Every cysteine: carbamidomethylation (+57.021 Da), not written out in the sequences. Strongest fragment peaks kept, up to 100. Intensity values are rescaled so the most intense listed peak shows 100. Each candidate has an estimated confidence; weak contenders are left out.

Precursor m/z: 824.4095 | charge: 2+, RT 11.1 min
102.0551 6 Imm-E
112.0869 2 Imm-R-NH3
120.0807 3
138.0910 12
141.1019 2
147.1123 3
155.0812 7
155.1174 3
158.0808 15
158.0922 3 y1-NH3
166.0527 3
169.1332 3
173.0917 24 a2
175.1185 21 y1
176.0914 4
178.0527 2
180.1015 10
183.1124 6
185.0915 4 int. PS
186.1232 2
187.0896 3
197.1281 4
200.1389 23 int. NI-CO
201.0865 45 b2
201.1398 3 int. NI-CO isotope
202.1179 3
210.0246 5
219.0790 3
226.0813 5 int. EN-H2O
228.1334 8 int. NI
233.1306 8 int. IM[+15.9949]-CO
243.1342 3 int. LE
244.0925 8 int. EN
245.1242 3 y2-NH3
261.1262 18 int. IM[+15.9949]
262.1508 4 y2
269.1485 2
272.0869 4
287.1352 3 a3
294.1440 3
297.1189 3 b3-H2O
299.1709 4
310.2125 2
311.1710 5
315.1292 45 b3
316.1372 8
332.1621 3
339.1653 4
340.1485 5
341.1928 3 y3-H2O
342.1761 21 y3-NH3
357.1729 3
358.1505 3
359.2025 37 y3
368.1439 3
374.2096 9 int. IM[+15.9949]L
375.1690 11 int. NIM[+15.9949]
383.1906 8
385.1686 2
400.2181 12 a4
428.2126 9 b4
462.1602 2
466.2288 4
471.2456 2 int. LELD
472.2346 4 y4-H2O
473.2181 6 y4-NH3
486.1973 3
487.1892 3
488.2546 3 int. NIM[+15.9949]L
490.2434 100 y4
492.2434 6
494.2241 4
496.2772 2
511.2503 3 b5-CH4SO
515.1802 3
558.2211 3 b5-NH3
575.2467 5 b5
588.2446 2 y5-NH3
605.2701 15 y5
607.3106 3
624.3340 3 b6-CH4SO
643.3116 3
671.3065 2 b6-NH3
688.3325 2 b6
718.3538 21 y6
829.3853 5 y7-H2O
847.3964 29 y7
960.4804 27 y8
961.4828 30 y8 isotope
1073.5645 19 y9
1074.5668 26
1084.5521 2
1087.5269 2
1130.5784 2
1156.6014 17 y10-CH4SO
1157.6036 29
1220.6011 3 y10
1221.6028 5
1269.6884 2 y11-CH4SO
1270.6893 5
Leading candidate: AENIM[+15.9949]LLELDMPSR [0.99]
Modifications: oxidation on M5
Precursor error: +2.2 ppm
Share of listed intensity explained: 71%
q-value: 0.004
From protein: Kinesin-like protein KIF3B (Kif3b, Q61771)
Location: 657-670
Protein's organism: Mus musculus
Measured neutral mass: 1646.804 Da
Residues the ladder does not order: A1-E2

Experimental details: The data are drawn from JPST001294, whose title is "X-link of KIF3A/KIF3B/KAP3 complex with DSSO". The origin of the sample is Mus musculus. Recorded for this sample: material: purified KIF3A/KIF3B/KAP3 protein complex; treatment: cross-linked with DSSO. The digest was prepared with trypsin. Instrument: Q Exactive, HCD.